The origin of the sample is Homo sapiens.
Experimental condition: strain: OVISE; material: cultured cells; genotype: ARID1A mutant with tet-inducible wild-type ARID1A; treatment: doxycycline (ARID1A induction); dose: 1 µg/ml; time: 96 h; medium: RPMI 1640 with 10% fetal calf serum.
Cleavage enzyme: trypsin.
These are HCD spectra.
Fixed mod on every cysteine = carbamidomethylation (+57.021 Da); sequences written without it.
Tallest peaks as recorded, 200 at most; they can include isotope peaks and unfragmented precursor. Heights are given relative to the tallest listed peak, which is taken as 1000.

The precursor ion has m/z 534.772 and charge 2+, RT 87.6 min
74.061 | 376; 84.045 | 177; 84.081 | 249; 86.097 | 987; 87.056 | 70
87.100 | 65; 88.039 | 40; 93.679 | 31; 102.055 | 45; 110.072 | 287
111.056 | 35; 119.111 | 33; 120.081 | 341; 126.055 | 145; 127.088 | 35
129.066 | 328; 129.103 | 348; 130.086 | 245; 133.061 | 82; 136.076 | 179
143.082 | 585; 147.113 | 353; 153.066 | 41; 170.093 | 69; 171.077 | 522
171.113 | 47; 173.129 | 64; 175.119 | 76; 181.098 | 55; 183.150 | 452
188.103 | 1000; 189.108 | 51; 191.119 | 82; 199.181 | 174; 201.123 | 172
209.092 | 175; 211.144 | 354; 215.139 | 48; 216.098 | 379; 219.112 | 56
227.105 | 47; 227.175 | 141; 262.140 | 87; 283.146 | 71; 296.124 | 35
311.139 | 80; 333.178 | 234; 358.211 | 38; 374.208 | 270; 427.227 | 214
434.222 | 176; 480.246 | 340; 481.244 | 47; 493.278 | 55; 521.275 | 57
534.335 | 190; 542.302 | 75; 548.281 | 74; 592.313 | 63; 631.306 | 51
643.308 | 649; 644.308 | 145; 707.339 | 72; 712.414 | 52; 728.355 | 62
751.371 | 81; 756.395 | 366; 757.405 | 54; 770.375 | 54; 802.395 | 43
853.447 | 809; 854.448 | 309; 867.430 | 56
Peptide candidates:
- NTPLYFADK, 0.99
PTMs: none
Protein: Annexin A9 (ANXA9, O76027)
Protein's organism: Homo sapiens
Order not shown by the fragments: N1-T2
Fragment assignments: y1 at 147.113, y2 at 262.140, y3 at 333.178, y4 at 480.246, y5 at 643.308, y6 at 756.395, y7 at 853.447, y7(2+) at 427.227, b2 at 216.098, y1-H2O at 129.103, y1-NH3 at 130.086, b3-NH3 at 296.124, a1 at 87.056, a2 at 188.103, internal PL-CO at 183.150, internal FA-CO at 191.119, internal PL at 211.144, internal FA at 219.112, internal YF-CO at 283.146, internal YF at 311.139, internal PLY at 374.208, internal PLYF at 521.275, internal PLYFA at 592.313, internal PLYFAD at 707.339, immonium T at 74.061, immonium K-NH3 at 84.081, immonium L/I at 86.097, immonium D at 88.039, immonium F at 120.081, immonium Y at 136.076, immonium L/I iso1 at 87.100, a2 iso1 at 189.108, y5 iso1 at 644.308, y7 iso1 at 854.448